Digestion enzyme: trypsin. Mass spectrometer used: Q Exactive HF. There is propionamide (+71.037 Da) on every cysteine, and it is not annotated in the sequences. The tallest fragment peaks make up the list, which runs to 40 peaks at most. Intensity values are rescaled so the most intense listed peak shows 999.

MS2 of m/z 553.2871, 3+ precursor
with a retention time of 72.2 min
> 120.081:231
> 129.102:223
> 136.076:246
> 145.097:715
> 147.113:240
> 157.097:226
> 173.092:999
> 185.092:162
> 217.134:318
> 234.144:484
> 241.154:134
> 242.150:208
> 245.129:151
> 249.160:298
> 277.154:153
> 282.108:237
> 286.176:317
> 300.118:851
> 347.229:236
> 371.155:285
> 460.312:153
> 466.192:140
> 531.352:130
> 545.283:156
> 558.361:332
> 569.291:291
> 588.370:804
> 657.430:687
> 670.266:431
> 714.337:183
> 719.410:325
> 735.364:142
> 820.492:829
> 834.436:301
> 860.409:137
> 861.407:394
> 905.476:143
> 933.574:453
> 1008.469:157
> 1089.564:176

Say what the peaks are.
147.113 y1 +K, 234.144 y2 +S, 347.229 y3 +I, 460.312 y4 +L, 531.352 y5 +A, 588.370 y6 +G, 719.410 y7 +M, 834.436 y8 +D, 905.476 y9 +A, 1089.564 y11 +PS, 545.283 y11 2+, 157.097 b2 +VG, 569.291 b6, 286.176 y6-NH3 2+, 735.364 b8-H2O, 129.102 a2, 242.150 internal-GAL, 282.108 internal-PSD-H2O, 300.118 internal-PSD, 371.155 internal-DPSA

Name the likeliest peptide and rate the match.
1) VGIPSDPSADMGALISK, 99%

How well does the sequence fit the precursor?
The computed m/z is 553.2870; the error is therefore +0.1 ppm.

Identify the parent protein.
2-aminomuconic semialdehyde dehydrogenase (ALDH8A1, Q0P5F9), residues 316 to 332.

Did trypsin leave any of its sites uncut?
The peptide contains none.